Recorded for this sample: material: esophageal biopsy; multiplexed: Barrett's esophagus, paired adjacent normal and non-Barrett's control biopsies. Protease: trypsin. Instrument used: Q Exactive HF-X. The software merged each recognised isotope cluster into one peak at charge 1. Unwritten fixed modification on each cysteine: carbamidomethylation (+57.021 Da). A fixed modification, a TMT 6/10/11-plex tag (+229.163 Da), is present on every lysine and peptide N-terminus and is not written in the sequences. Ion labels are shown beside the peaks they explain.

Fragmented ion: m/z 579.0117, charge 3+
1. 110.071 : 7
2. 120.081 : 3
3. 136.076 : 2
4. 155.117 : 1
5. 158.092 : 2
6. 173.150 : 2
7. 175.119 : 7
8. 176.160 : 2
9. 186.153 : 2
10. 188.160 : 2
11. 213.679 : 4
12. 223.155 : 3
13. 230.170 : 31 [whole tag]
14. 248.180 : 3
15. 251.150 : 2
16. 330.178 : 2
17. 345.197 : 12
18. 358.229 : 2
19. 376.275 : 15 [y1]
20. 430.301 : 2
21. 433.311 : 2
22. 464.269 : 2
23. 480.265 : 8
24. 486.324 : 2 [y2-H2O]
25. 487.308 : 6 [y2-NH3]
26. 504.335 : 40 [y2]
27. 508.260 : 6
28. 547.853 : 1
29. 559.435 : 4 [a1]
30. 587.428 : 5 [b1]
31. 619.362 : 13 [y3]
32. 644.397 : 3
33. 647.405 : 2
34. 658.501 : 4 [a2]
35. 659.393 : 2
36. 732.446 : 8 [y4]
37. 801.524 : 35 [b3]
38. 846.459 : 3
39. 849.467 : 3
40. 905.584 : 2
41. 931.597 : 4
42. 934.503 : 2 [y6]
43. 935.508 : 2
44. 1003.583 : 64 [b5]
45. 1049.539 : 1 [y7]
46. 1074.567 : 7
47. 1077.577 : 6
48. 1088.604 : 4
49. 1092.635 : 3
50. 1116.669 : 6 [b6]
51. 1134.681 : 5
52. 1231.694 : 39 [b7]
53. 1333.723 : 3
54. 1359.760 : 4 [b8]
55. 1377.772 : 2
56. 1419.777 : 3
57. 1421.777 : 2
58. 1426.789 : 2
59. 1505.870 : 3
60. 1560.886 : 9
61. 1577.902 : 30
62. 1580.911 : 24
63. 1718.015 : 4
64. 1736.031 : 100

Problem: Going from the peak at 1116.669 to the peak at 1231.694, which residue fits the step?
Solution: Observed difference: 115.025. Matching residue: asparagine (N) with deamidation. Residue mass: 115.027.

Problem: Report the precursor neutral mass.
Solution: Result 1734.013 Da; calc: (m/z − 1.00728) × 3.

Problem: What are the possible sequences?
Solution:
1) KVDSDLN(+0.98)QK (99%)